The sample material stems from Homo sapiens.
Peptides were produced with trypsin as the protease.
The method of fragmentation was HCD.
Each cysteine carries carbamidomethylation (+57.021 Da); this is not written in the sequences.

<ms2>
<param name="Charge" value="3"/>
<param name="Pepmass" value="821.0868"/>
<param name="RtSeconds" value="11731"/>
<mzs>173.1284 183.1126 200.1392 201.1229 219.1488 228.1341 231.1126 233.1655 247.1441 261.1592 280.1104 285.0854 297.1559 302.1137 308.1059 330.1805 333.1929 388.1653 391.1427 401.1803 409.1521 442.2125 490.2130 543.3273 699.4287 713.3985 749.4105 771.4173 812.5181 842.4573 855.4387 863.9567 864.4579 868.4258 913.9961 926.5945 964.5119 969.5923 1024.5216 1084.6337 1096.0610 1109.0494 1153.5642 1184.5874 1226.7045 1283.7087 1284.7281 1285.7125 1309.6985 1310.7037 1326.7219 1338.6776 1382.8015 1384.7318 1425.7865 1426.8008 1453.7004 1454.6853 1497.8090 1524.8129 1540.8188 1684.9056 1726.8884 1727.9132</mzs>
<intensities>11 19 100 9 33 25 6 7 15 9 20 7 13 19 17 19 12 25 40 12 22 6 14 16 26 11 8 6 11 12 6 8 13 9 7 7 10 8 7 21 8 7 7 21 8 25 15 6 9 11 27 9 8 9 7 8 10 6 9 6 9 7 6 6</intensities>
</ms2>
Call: NICFTVWDVGGQDR[Deamidated]IRPLWK
Conf.: 0.90
Close rivals: NICFTVWDVGGQ[Deamidated]DRIRPLWK 0.05
Chemical formula: C112H169N31O30S
Calculated mass: 2460.2372 Da
Precursor mass error: +0.5 ppm
Bonds covered: 12 of 19
Measured neutral mass: 2460.239 Da
Residues whose order the peaks leave open: N1-I2, F4-V6, G10-Q12, P17-L18, W19-K20
Fragment assignments, taking the likeliest candidate:
333.1929: y(2)
543.3273: y(4)
699.4287: y(5)
812.5181: y(6)
969.5923: y(7)
1084.6337: y(8)
1326.7219: y(11)
1425.7865: y(12)
713.3985: y(12) 2+
1540.8188: y(13)
1726.8884: y(14)
863.9567: y(14) 2+
228.1341: b(2)
388.1653: b(3)
1309.6985: y(11)-NH3
855.4387: y(14)-NH3 2+
1109.0494: y(18)-NH3 2+
200.1392: a(2)
391.1427: int. CFT-H2O
401.1803: int. VWD
409.1521: int. CFT
864.4579: y(14) 2+ iso1
1310.7037: y(11)-NH3 iso1
1426.8008: y(12) iso1